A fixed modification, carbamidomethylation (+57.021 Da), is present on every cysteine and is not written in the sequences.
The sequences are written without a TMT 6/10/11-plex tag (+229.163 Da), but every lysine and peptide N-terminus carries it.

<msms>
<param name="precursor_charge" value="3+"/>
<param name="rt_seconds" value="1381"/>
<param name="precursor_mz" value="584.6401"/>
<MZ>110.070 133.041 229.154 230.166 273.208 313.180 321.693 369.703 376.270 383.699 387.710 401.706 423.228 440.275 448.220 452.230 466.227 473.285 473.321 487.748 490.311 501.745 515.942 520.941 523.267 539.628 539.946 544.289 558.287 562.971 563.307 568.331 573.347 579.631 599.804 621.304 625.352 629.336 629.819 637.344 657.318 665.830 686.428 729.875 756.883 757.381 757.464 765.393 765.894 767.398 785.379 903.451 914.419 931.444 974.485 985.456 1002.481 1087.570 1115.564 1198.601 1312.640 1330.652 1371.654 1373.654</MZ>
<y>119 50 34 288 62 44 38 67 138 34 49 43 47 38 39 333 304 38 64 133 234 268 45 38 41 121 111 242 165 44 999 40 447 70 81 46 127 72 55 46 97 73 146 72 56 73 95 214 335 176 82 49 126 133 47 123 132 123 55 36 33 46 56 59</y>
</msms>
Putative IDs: {"ARQGCEALM[Oxidation]NK": 0.99}
Modifications: oxidation on M9 | Molecular formula: C66[13C]8H128N20[15N]2O22S2 | Monoisotopic mass: 1750.9224 Da | Precursor mass error: -13.6 ppm | Share of listed intensity explained: 60% | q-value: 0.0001
Peak labels:
ion	m/z
y1	376.270
y2	490.311
y3	637.344
b2(2+)	229.154
b4(2+)	321.693
b5(2+)	401.706
b6	931.444
b6(2+)	466.227
b7	1002.481
b7(2+)	501.745
b8	1115.564
b8(2+)	558.287
y2-17	473.285
y3-64	573.347
y4-64	686.428
y5-64	757.464
b2-17	440.275
b3-17	568.331
b4-17	625.352
b4-17(2+)	313.180
b5-17	785.379
b6-17	914.419
b7-17	985.456
b9-64	1198.601
b10-64	1312.640
a1	273.208
a6	903.451
a7	974.485
a8	1087.570
precursor-64(3+)	563.307
imm(C(cam))	133.041
cleaved tag	230.166

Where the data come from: The sample analysed here came from Mus musculus. Proteolysis was carried out with trypsin. The instrument was Orbitrap Exploris 240, and the fragmentation method was HCD.